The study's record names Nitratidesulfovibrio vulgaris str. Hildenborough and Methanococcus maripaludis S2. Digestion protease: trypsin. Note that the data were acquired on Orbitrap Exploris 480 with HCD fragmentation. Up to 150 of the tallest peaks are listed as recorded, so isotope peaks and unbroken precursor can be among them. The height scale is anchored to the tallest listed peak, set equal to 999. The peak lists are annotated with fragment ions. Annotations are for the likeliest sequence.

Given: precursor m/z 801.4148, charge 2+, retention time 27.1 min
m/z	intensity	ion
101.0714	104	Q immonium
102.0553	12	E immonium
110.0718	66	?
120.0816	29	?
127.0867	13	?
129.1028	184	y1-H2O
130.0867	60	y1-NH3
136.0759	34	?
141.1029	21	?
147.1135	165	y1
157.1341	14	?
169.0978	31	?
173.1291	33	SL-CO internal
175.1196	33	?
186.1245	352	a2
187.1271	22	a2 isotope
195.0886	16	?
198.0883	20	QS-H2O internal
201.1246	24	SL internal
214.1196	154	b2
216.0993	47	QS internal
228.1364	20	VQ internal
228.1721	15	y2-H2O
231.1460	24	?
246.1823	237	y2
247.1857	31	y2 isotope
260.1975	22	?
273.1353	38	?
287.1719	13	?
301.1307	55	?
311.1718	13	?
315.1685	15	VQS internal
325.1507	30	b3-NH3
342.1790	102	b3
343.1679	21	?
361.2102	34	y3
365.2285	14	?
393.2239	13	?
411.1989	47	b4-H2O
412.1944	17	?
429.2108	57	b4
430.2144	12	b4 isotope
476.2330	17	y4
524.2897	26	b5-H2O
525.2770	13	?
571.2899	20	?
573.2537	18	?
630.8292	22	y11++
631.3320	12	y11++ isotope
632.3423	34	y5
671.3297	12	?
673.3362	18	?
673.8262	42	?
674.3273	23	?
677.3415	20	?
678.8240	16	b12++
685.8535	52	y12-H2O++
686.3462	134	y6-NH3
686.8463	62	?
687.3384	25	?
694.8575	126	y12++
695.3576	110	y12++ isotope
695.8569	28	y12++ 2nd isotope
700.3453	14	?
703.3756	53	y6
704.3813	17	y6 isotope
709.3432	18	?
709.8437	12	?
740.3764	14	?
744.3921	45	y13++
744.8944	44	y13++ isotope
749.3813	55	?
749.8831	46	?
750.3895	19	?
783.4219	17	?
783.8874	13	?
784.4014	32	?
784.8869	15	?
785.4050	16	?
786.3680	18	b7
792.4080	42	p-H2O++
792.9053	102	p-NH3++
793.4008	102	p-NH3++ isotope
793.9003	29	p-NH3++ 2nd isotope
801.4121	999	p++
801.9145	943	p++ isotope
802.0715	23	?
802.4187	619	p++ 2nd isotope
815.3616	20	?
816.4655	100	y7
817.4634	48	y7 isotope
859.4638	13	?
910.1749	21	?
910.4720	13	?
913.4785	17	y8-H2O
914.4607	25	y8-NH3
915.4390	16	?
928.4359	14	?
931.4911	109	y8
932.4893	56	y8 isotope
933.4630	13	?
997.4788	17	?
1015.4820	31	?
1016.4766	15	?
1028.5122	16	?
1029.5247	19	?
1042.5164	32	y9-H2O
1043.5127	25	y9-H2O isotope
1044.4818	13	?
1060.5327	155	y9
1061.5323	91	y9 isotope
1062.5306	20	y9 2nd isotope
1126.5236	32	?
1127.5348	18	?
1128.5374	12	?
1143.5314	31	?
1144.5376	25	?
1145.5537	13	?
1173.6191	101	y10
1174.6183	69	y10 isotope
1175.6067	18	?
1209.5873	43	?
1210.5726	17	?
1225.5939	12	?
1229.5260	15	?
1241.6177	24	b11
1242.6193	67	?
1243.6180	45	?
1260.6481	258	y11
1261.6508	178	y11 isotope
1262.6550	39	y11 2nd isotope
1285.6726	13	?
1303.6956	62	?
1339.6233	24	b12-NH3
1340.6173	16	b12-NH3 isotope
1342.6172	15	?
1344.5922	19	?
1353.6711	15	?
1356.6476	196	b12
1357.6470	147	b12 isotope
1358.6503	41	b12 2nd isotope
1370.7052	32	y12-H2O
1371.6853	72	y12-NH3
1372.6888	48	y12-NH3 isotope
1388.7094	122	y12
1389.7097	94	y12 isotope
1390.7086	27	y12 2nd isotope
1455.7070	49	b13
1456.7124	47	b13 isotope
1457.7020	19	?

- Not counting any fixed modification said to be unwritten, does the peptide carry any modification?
  None.

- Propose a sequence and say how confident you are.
  NVQSLEDLARDDVK
Match confidence: 99%
Not ruled out: none